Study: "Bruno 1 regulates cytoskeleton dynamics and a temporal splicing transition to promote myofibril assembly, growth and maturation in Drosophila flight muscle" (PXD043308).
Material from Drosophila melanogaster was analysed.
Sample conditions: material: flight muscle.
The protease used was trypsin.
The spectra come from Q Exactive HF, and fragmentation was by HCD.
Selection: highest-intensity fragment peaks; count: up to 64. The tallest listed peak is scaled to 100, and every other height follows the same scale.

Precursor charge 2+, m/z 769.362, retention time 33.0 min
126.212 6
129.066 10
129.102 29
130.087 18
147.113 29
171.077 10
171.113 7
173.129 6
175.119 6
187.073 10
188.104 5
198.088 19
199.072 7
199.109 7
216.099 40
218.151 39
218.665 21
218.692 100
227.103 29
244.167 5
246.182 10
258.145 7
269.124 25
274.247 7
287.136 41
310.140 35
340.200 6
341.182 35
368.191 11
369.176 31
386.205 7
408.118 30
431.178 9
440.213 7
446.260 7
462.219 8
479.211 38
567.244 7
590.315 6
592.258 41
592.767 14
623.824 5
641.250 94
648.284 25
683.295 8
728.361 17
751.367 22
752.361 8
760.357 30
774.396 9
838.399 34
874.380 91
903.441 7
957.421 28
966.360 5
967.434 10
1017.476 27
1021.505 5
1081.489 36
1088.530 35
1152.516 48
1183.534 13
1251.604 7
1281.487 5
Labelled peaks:
- 147.11: y1 +K
- 246.18: y2 +V
- 446.26: y4 +AE
- 751.37: y7 +GTM(ox)
- 838.40: y8 +S
- 967.43: y9 +E
- 1081.49: y10 +N
- 1152.52: y11 +A
- 1251.60: y12 +V
- 216.10: b2 +QS
- 287.14: b3 +A
- 386.21: b4 +V
- 129.10: y1-H2O
- 130.09: y1-NH3
- 774.40: y8-CH4SO
- 903.44: y9-CH4SO
- 1088.53: y11-CH4SO
- 198.09: b2-H2O
- 199.07: b2-NH3
- 269.12: b3-H2O
- 368.19: b4-H2O
- 369.18: b4-NH3
- 440.21: b5-NH3
- 683.30: b7-NH3
- 188.10: a2
- 760.36: parent-H2O^2
- 258.15: internal SAV
Assignment: QSAVANESGTM(ox)AEVK
Assignment confidence: 0.99
Calculated mass: 1536.7090 Da; Share of listed intensity explained: 40%; Bonds covered: 10 of 14; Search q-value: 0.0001; Species: Drosophila melanogaster